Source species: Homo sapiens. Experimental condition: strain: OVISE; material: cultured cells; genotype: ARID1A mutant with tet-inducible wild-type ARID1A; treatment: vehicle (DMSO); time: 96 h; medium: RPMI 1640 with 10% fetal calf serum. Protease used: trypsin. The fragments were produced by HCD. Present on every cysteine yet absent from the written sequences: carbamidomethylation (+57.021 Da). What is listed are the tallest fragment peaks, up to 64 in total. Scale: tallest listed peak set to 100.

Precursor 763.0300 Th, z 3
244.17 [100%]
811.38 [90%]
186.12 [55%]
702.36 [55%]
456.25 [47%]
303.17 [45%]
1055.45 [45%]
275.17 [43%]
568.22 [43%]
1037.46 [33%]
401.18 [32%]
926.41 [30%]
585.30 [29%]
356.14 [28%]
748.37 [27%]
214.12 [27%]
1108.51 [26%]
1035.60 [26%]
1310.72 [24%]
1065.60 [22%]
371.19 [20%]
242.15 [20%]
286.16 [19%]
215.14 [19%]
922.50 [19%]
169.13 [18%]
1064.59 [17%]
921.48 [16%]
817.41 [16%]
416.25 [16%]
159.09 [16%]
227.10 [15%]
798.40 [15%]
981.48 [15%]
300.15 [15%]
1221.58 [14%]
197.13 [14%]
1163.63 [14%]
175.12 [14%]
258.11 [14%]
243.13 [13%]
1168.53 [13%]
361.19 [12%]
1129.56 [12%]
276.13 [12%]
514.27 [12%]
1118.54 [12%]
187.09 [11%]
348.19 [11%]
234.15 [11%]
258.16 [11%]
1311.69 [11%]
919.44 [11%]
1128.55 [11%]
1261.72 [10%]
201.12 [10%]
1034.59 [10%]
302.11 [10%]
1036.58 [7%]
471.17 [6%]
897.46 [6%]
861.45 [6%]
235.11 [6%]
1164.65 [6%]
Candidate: VWDIAYLQEIEDPEEPDPK selected as M+1
Probability: 85%
PTMs: none; Calculated mass: 2285.0740 Da; Intensity explained: 44%; Bonds covered: 12 of 18; Taxon: Homo sapiens; Order taken from the database: V1-W2, Q8-E9, P13-E15, P16-D17, P18-K19
Fragment matches:
244.17 → y2
456.25 → y4
811.38 → y7
926.41 → y8
1055.45 → y9
1168.53 → y10
286.16 → b2
401.18 → b3
514.27 → b4
585.30 → b5
748.37 → b6
861.45 → b7
1118.54 → b9
258.16 → a2
300.15 → DIA internal
348.19 → IAY internal
356.14 → PEE internal
371.19 → LQE internal
471.17 → EDPE internal
568.22 → PEEPD internal
159.09 → imm W